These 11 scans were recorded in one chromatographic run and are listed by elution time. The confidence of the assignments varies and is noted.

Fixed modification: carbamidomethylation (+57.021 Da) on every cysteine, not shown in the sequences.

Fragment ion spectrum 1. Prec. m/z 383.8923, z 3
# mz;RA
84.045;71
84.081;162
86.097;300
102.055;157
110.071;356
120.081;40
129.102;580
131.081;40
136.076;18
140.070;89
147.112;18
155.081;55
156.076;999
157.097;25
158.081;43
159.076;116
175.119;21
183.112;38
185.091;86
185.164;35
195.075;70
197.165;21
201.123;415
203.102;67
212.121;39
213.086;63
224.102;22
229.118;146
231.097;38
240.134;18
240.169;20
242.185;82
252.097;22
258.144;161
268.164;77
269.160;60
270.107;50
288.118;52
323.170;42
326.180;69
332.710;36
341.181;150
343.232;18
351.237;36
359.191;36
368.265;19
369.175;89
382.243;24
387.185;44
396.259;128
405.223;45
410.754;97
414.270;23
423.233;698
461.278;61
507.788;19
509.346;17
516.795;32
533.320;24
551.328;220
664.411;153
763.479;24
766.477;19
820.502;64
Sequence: no reliable match

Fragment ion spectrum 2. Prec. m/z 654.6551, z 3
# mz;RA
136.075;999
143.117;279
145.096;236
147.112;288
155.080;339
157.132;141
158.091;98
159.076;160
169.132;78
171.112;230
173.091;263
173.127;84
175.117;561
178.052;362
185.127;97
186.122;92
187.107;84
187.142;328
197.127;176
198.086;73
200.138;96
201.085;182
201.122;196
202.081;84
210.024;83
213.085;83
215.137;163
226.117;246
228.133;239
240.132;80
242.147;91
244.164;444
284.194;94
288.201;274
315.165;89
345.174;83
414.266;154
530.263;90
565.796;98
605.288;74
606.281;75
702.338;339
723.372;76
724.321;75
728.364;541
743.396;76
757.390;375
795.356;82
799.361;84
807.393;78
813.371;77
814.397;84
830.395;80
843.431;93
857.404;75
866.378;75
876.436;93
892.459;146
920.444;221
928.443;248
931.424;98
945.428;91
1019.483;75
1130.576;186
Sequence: not identified

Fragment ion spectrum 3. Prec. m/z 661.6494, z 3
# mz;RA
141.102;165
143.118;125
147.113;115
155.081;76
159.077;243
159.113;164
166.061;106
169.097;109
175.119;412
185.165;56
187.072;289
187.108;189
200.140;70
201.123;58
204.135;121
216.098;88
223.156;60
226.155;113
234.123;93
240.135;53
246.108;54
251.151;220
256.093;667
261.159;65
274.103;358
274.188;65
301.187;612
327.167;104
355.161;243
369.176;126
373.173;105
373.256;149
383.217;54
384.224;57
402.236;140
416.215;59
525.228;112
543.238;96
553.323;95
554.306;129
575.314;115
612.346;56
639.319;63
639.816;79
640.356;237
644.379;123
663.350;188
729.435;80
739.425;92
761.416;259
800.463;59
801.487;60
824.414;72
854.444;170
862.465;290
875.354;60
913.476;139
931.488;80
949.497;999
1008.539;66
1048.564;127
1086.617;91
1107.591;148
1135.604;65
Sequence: unknown

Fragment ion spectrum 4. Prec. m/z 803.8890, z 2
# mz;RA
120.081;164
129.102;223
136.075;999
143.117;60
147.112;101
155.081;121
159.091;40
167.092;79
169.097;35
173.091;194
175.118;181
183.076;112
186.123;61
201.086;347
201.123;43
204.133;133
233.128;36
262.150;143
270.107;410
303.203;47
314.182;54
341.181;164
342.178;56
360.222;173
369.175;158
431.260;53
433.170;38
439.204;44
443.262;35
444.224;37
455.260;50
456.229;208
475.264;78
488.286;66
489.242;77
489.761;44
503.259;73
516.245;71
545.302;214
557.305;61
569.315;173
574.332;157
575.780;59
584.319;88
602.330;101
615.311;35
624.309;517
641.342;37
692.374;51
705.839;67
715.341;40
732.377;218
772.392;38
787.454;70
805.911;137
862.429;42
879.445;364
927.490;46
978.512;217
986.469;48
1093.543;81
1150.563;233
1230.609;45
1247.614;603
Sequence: none found

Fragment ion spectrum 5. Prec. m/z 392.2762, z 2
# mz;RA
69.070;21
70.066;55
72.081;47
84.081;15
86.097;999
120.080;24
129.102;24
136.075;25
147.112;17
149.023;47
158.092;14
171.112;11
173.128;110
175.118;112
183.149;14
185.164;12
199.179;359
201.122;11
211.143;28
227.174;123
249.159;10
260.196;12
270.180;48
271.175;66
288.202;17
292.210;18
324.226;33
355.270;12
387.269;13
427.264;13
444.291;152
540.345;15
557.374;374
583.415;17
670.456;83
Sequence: ILLGVLR
Conf.: high, 98%
Lower-ranked matches: n/a
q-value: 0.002; Residues whose order the peaks leave open: none
Peak identities: immonium V = 72.081, immonium L/I = 86.097, y1-NH3 = 158.092, int(LG) = 171.112, y1 = 175.118, a2 = 199.179, b2 = 227.174, int(LGV) = 270.180, y2-NH3 = 271.175, y2 = 288.202, y3 = 387.269, y4-NH3 = 427.264, y4 = 444.291, y5-NH3 = 540.345, y5 = 557.374, y6 = 670.456

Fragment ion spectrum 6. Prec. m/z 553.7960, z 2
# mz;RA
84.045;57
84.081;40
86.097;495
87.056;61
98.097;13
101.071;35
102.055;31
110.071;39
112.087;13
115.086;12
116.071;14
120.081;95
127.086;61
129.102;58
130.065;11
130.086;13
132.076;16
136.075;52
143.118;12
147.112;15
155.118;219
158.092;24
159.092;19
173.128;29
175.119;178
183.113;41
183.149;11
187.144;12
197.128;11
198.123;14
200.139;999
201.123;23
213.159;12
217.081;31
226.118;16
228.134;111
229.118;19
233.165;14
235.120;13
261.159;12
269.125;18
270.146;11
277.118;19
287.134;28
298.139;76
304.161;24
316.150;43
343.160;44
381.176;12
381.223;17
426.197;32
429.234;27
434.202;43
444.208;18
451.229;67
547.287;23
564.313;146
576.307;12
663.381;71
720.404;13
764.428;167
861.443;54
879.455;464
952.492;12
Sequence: none found

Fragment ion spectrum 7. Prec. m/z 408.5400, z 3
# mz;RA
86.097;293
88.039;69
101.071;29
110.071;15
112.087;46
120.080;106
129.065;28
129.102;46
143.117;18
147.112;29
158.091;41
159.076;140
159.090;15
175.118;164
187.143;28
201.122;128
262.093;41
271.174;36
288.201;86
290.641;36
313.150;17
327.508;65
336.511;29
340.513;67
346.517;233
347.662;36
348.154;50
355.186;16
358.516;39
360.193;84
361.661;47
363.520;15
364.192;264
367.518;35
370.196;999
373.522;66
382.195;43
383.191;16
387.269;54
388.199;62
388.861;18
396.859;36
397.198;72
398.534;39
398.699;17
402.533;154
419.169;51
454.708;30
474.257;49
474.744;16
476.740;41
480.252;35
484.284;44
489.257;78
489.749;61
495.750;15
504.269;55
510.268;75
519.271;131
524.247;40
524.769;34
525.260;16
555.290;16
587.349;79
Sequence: unassigned

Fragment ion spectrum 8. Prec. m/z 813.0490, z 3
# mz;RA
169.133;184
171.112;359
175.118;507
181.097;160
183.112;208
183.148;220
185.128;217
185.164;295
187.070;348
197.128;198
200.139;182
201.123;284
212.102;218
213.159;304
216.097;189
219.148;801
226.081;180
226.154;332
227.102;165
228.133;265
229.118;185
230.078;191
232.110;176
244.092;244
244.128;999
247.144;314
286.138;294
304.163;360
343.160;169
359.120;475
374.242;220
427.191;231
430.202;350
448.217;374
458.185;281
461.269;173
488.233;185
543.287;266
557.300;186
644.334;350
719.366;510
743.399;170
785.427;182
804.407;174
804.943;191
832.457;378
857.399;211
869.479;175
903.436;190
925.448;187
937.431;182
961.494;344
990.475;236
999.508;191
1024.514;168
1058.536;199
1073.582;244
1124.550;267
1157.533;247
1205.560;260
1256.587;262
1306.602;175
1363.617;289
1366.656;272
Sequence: none found

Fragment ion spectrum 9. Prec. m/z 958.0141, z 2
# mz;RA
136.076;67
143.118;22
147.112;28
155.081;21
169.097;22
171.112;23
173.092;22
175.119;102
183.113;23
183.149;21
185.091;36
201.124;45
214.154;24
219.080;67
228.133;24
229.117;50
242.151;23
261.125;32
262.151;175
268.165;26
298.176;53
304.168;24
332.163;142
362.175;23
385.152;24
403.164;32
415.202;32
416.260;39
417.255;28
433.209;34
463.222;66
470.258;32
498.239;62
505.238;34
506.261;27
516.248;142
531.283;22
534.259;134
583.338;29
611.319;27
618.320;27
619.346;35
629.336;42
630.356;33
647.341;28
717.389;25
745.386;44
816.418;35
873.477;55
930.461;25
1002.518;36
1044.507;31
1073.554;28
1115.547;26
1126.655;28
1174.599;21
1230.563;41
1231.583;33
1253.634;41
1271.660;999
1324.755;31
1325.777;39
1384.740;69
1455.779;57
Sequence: unknown

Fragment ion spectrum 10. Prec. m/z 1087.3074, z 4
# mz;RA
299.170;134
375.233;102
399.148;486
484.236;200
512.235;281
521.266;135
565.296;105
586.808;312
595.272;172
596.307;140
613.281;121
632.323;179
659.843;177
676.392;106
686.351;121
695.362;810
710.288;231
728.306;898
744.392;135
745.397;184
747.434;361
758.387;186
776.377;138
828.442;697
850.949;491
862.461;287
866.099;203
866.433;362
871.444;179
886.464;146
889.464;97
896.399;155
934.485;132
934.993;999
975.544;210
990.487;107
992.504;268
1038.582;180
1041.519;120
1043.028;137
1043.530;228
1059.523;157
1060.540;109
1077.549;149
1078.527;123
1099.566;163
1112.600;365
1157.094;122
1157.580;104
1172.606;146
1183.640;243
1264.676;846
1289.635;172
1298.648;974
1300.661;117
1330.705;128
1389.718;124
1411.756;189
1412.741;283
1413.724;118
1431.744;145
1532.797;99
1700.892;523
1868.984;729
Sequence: no peptide assigned

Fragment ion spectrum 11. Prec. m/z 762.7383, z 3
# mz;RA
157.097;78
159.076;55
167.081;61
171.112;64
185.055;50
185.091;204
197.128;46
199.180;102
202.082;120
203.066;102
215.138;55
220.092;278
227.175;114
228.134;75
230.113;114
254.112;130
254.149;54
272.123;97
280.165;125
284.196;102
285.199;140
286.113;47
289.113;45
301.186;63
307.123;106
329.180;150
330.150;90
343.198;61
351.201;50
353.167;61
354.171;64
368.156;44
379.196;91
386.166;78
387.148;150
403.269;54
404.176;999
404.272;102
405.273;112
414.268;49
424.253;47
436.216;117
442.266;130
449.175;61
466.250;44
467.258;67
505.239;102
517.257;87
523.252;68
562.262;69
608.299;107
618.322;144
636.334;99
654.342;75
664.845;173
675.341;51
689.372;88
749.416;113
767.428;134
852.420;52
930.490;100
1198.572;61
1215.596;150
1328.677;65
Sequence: not identified

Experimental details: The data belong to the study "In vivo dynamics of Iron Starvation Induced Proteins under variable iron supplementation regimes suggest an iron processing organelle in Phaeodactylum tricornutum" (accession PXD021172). Sample species: Phaeodactylum tricornutum. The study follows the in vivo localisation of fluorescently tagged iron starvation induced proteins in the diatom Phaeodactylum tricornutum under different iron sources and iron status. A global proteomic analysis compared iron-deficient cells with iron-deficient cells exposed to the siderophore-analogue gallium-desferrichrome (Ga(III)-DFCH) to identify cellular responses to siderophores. Digest: trypsin. The mass spectrometer was Q Exactive Plus.